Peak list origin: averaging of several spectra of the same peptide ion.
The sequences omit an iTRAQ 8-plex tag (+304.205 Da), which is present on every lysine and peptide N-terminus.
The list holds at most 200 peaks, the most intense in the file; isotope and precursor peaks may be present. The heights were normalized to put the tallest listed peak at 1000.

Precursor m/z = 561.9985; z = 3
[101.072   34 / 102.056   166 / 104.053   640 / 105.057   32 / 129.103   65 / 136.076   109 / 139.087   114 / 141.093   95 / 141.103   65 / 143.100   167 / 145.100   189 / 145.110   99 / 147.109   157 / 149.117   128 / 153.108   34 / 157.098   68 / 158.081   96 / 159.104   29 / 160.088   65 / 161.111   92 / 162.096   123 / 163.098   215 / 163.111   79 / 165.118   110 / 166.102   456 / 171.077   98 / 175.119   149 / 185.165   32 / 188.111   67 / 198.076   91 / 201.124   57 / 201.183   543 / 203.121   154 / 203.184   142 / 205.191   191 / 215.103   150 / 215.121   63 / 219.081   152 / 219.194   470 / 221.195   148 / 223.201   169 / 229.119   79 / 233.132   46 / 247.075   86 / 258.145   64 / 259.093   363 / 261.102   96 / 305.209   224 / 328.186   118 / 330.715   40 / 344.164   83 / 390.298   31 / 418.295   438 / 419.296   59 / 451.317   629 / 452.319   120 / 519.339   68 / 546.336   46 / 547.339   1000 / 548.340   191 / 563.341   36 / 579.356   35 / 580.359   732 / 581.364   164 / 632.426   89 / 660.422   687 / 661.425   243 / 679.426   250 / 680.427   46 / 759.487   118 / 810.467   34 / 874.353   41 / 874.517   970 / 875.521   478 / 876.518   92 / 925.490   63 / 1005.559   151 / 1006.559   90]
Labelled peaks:
mz,ion
102.056,E immonium
104.053,M immonium
105.057,M immonium isotope
201.124,internal VE-CO
215.103,internal VD
219.081,internal DM-CO
229.119,internal VE
247.075,internal DM
305.209,whole tag
328.186,internal LVD
390.298,a1+
418.295,b1+
419.296,b1+ isotope
451.317,y1+
452.319,y1+ isotope
519.339,a2+
547.339,b2+
548.340,b2+ isotope
580.359,y2+
581.364,y2+ isotope
632.426,a3+
660.422,b3+
661.425,y3-H2O+
679.426,y3+
680.427,y3+ isotope
759.487,b4+
810.467,y4+
874.517,b5+
875.521,b5+ isotope
876.518,b5+ 2nd isotope
925.490,y5+
1005.559,b6+
1006.559,b6+ isotope
Candidates, best first:
1) LELVDMVEK (confident, 99%)
Bond coverage: 8 of 8
Protein: Small ribosomal subunit protein uS9 (rpsI, P0A7X3)
Location: 52-60
Protein's organism: Escherichia coli
Order taken from the database: none

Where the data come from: Biological source: Escherichia coli. Peptides were fragmented with HCD.